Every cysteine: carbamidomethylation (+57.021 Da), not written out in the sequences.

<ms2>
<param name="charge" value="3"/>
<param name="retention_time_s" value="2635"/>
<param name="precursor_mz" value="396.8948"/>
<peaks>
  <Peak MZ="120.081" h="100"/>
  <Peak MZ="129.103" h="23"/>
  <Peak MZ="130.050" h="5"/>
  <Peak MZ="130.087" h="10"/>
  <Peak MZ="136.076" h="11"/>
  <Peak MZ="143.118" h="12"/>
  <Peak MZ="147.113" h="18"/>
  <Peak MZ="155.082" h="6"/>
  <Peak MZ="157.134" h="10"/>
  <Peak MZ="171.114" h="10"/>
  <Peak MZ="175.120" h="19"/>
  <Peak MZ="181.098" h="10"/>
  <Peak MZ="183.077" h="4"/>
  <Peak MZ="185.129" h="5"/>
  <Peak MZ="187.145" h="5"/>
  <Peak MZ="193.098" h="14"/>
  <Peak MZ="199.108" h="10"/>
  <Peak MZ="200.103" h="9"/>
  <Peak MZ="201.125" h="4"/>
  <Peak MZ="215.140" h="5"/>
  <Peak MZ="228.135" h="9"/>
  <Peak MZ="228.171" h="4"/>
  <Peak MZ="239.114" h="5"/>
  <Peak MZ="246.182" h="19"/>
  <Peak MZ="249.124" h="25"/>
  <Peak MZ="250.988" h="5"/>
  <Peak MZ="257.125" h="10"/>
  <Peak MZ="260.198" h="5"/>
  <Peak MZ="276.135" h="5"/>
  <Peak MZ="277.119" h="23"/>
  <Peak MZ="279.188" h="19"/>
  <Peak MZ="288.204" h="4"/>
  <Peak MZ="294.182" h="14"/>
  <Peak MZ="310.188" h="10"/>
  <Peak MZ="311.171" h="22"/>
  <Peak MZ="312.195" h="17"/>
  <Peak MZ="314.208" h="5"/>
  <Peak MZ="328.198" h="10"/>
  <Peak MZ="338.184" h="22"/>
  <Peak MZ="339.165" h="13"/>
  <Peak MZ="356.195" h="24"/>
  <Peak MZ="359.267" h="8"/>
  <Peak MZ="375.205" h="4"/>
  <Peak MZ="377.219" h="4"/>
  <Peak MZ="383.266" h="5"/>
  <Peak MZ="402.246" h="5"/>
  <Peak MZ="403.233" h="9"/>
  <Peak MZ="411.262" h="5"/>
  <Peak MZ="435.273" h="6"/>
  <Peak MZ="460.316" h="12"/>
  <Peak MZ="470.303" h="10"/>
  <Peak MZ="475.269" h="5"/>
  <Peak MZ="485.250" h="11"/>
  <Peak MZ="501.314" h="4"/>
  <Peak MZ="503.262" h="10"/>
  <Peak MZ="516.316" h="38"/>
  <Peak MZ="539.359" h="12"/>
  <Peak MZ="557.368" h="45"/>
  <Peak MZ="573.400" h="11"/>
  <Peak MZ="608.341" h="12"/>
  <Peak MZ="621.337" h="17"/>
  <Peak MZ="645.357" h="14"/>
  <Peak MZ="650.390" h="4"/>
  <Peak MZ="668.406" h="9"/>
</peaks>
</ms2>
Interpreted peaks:
- y1+ +K, 147.113
- y2+ +V, 246.182
- y3+ +I, 359.267
- y4+ +T, 460.316
- y5+ +P, 557.368
- y5++, 279.188
- b2+ +QA, 200.103
- b3+ +G, 257.125
- b4+ +V, 356.195
- b5+ +F, 503.262
- y1-H2O+, 129.103
- y1-NH3+, 130.087
- y2-H2O+, 228.171
- y5-H2O+, 539.359
- y6-H2O+, 668.406
- b2-NH3+, 183.077
- b3-H2O+, 239.114
- b4-H2O+, 338.184
- b4-NH3+, 339.165
- b5-H2O+, 485.250
- a4+, 328.198
- a5+, 475.269
- internal PT-CO, 171.114
- internal PT-H2O, 181.098
- internal TI-CO, 187.145
- internal PT, 199.108
- internal TI, 215.140
- internal AGV, 228.135
- internal FE-CO, 249.124
- internal FE, 277.119
- internal PTI-H2O, 294.182
- internal PTI, 312.195
- internal TIV, 314.208
- internal AGVF, 375.205
- internal PTIV, 411.262
- imm. F, 120.081
Likeliest peptide: QAGVFEPTIVK
Posterior probability: 99%
Not ruled out: n/a
Formula: C55H89N13O16; Theoretical neutral mass: 1187.6550 Da; Backbone bonds with an ion: 9 of 10; From protein: T-complex protein 1 subunit alpha (TCP1, P17987); Protein positions: 500-510; Species: Homo sapiens; Precursor neutral mass: 1187.663 Da

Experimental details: The sample analysed here came from Homo sapiens. enzyme=trypsin. Fragmentation method: HCD.